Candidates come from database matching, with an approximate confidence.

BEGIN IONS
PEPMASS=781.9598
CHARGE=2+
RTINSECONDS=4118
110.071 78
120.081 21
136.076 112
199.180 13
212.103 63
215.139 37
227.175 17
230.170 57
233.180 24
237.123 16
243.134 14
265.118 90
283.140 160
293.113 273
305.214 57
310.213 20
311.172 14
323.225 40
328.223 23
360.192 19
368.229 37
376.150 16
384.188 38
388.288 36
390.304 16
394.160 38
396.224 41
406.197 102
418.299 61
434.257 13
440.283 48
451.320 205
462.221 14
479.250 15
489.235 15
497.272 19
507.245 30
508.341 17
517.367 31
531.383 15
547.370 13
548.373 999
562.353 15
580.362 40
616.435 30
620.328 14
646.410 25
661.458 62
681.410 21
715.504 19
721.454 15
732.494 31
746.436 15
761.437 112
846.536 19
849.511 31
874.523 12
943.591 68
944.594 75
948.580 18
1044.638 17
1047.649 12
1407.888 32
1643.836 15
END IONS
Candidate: YEILTPNAIPK[+304.2071]
P(correct): 0.99
Could also be: none found
Mods: a TMTpro tag on K11
Chemical formula: C67[13C]7H120N14[15N]2O20
Monoisotopic mass: 1561.9040 Da
Matched intensity: 70%
Backbone bonds with an ion: 9 of 10
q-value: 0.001
Neutral mass: 1561.905 Da
Stretches of unproven order: Y1-E2
Assignments: 136.08 = immonium Y; 199.18 = IL-CO internal; 212.10 = PN internal; 215.14 = LT internal; 227.18 = IL internal; 243.13 = EI internal; 265.12 = a2; 283.14 = PNA internal; 293.11 = b2; 305.21 = cleaved tag; 310.21 = ILT-H2O internal; 328.22 = ILT internal; 384.19 = TPNA internal; 396.22 = PNAI internal; 406.20 = b3; 451.32 = y1; 548.37 = y2; 620.33 = b5; 661.46 = y3; 732.49 = y4; 846.54 = y5; 943.59 = y6; 944.59 = y6 isotope; 1044.64 = y7

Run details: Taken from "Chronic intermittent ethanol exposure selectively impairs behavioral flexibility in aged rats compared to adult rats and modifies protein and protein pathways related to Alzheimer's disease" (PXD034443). The biological source of the sample is Rattus norvegicus. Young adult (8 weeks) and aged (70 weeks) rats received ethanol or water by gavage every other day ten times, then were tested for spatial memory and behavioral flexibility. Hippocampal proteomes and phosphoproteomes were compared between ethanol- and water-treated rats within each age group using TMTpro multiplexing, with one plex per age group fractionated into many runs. Digestion was done with trypsin. Acquisition was done on Q Exactive HF.